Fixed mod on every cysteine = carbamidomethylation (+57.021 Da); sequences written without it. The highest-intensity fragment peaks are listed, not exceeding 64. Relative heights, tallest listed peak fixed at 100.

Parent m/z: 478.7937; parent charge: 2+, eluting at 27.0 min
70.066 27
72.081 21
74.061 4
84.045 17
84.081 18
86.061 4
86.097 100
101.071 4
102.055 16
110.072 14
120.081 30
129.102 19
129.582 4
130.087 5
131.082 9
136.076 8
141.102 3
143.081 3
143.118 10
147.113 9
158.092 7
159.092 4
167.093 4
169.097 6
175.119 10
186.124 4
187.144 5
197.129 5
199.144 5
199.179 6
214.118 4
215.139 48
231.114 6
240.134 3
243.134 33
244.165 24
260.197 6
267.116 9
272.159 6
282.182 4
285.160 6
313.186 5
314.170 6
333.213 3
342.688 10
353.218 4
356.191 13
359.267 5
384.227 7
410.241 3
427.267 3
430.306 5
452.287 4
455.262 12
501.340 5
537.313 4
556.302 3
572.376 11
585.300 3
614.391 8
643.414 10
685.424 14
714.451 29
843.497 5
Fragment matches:
immonium V	72.081
immonium E-H2O	84.045
immonium K-NH3	84.081
immonium L/I	86.097
immonium E	102.055
y1-H2O	129.102
y1-NH3	130.087
internal AA	143.081
y1	147.113
internal AAA	214.118
a2	215.139
b2	243.134
y2	260.197
internal AAAV	313.186
b3	314.170
y3	359.267
y4	430.306
y5	501.340
y6	572.376
y7	643.414
y8	714.451
y9	843.497
Putative peptide: LEAAAAAVIK (confidence 0.99)
Calculated mass: 955.5702 Da
Matched intensity: 54%
Cleavages seen: 9 of 9
Source protein: threonine--tRNA ligase (TGGT1_300260, A0A125YPX4)
Protein's organism: Toxoplasma gondii
Precursor neutral mass: 955.573 Da
Order not fixed by the main ion series: none

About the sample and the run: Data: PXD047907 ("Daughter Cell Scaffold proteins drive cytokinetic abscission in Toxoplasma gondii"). The origin of the sample is Toxoplasma gondii GT1. Recorded for this sample: material: tachyzoites. Digest: trypsin. Instrument used: Q Exactive.